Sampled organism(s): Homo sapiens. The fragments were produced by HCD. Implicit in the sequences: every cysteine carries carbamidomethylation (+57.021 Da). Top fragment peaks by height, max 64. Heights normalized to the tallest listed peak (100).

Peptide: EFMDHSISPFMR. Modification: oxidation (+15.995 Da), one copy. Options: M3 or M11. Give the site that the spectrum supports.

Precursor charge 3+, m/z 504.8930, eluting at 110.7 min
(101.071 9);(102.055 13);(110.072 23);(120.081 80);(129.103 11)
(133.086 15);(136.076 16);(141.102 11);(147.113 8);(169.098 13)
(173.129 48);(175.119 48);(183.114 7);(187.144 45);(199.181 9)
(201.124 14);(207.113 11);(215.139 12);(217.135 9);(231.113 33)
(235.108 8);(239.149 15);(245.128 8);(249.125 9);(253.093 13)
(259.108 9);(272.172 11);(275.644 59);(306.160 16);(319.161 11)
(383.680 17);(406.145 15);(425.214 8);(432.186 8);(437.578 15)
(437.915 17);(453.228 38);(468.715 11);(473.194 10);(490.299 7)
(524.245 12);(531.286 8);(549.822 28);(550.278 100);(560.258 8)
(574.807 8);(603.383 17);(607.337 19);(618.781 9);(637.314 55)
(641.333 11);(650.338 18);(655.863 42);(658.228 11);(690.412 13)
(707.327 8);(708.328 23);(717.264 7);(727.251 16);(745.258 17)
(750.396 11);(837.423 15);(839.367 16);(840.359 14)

A modification at M3 accounts for y4++ at 275.644, y4 at 550.278 and y5 at 637.314, whereas one at M11 does not. The modification is assigned to M3: EFM[+15.9949]DHSISPFMR.

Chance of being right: 99%
Fragment assignments: 175.119 (y1) | 306.160 (y2) | 453.228 (y3) | 550.278 (y4) | 275.644 (y4++) | 637.314 (y5) | 319.161 (y5++) | 750.396 (y6) | 837.423 (y7) | 618.781 (y10++) | 259.108 (b2-H2O) | 406.145 (b3-H2O) | 658.228 (b5-H2O) | 745.258 (b6-H2O) | 473.194 (b8-H2O++) | 102.055 (a1) | 249.125 (a2) | 173.129 (internal SI-CO) | 183.114 (internal SI-H2O) | 201.124 (internal SI) | 217.135 (internal PF-CO) | 245.128 (internal PF) | 253.093 (internal DH) | 425.214 (internal HSIS) | 110.072 (imm(H)) | 120.081 (imm(F))